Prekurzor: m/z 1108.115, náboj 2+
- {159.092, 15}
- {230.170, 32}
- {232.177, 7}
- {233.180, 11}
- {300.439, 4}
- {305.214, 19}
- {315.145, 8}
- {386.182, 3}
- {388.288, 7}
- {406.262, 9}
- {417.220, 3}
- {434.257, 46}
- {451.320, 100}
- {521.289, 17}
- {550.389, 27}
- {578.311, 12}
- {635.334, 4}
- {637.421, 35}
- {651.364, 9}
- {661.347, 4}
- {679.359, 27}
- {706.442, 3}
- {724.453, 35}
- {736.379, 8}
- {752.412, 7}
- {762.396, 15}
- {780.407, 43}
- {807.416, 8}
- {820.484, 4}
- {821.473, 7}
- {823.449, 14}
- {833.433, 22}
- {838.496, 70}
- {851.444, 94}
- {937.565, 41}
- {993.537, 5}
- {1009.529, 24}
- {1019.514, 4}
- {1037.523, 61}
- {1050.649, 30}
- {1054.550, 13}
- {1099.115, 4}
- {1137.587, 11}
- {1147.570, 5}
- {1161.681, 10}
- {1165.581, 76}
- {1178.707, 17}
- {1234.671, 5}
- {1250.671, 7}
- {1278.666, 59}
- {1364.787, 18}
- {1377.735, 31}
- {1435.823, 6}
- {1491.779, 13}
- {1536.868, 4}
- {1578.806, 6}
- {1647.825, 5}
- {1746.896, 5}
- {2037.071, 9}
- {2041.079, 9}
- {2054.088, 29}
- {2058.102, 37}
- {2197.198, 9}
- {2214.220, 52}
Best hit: (+304.21)-ESGTTAWQLVNSSVK(+304.21)
Probability correct: 0.99
Alternatives: none found
Mods: a TMTpro tag on the N-terminus and a TMTpro tag on K15; Formula: C85[13C]14H161N21[15N]4O31; Monoisotopic mass: 2214.2141 Da; Intensity explained: 81%; Source protein: Titin (TTN, Q8WZ42); Protein positions: 29709-29723; Protein's organism: Homo sapiens
Explained peaks: imm W 159.092, tag ion 305.214, int(WQ) 315.145, int(AWQ) 386.182, a1 406.262, b1 434.257, y1 451.320, b2 521.289, y2 550.389, b3 578.311, y3 637.421, a4 651.364, b4-H2O 661.347, b4 679.359, y4-H2O 706.442, y4 724.453, a5 752.412, b5-H2O 762.396, b5 780.407, y5-H2O 820.484, y5-NH3 821.473, a6 823.449, b6-H2O 833.433, y5 838.496, b6 851.444, y6 937.565, a7 1009.529, b7-H2O 1019.514, b7 1037.523, y7 1050.649, precursor-H2O^2 1099.115, a8 1137.587, b8-H2O 1147.570, y8-NH3 1161.681, b8 1165.581, y8 1178.707, a9 1250.671, b9 1278.666, y9 1364.787, b10 1377.735, y10 1435.823, b11 1491.779, y11 1536.868, b12 1578.806, b13-H2O 1647.825, b14-H2O 1746.896

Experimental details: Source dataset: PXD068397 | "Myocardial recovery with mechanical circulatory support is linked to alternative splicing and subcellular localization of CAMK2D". Origin (species): Homo sapiens. Peptides were generated by digestion with trypsin. What were the spectra measured on? Q Exactive HF-X. The software merged each recognised isotope cluster into one peak at charge 1.